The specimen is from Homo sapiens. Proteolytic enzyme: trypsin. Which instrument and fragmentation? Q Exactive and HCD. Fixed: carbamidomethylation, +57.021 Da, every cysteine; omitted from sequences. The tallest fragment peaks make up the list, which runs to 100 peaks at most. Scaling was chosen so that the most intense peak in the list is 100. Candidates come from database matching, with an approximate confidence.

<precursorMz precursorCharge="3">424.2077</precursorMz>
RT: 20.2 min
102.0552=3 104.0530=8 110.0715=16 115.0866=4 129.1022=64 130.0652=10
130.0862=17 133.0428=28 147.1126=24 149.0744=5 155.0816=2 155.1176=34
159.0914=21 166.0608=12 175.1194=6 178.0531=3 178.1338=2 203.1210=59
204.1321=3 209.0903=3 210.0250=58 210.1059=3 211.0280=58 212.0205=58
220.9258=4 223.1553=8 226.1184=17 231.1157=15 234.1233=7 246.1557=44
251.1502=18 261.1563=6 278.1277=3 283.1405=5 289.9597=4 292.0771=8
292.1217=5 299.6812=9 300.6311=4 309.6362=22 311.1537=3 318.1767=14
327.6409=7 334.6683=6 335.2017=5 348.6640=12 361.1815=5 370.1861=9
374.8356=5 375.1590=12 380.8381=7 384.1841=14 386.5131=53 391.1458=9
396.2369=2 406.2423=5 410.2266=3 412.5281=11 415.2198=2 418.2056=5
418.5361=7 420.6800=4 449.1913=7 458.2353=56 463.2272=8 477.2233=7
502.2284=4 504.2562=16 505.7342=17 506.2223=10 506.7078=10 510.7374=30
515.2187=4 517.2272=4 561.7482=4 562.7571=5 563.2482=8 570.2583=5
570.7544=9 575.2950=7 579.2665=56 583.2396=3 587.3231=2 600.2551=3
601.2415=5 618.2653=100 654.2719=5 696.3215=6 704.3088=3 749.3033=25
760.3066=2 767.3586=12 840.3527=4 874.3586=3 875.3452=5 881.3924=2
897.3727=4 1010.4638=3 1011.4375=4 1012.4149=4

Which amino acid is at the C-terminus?
Lysine, symbol K.

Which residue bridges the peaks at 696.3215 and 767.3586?
The separation is 71.0371, consistent with alanine (A) at residue mass 71.0371.

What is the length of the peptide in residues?
Number of residues: 10.

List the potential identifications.
LHRCEAWGNK (99%)

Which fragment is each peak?
  102.06 immonium E
  110.07 immonium H
  129.10 y1-H2O
  130.09 y1-NH3
  133.04 immonium C(cam)
  147.11 y1
  159.09 immonium W
  204.13 b3++
  223.16 a2
  251.15 b2
  261.16 y2
  318.18 y3
  348.66 b5++
  384.18 b6++
  386.51 y9+++
  418.21 precursor-H2O+++
  418.54 precursor-NH3+++
  477.22 b7++
  502.23 y8-NH3++
  504.26 y4
  505.73 b8++
  510.74 y8++
  562.76 b9++
  570.26 y9-H2O++
  570.75 y9-NH3++
  575.30 y5
  579.27 y9++
  583.24 HRCE internal
  696.32 b5
  767.36 b6
  1010.46 b8